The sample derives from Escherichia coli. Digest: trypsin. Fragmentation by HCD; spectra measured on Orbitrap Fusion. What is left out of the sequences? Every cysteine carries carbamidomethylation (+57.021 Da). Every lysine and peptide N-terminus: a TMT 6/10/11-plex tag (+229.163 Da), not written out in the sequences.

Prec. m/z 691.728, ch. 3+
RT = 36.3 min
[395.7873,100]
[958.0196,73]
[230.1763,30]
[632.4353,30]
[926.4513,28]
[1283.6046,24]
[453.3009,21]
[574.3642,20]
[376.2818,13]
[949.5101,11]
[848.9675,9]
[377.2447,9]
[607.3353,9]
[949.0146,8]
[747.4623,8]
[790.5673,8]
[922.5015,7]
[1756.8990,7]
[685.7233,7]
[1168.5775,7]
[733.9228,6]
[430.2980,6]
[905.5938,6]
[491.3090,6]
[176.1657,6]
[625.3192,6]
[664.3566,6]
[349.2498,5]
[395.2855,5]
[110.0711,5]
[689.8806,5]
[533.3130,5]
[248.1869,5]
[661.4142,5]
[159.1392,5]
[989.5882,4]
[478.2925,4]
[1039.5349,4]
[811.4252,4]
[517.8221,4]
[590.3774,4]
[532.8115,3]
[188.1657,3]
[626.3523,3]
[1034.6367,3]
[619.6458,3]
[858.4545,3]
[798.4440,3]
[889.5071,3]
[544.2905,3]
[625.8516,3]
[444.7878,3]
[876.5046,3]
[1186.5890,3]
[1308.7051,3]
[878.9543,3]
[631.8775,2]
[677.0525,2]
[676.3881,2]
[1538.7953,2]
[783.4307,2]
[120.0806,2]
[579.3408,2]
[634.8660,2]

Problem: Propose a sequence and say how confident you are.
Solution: FTEGFDIEN(deam)GKK
Match confidence: 99%

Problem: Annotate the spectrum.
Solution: 376.28 y1 | 790.57 y3 | 395.79 y3++ | 905.59 y4 | 453.30 y4++ | 1034.64 y5 | 517.82 y5++ | 574.36 y6++ | 631.88 y7++ | 733.92 y9++ | 798.44 y10++ | 848.97 y11++ | 377.24 b1 | 478.29 b2 | 607.34 b3 | 664.36 b4 | 811.43 b5 | 926.45 b6 | 1039.53 b7 | 1168.58 b8 | 1283.60 b9 | 444.79 y4-NH3++ | 349.25 a1 | 579.34 a3 | 783.43 a5 | 685.72 precursor-H2O+++ | 120.08 Imm-F

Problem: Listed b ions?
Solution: b1, b2, b3, b4, b5, b6, b7, b8 and b9.

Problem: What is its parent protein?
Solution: Glycerophosphodiester phosphodiesterase, periplasmic (glpQ, P09394), residues 117 to 128.

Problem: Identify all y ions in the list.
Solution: y1, y3, y4, y5, y6, y7, y9, y10 and y11.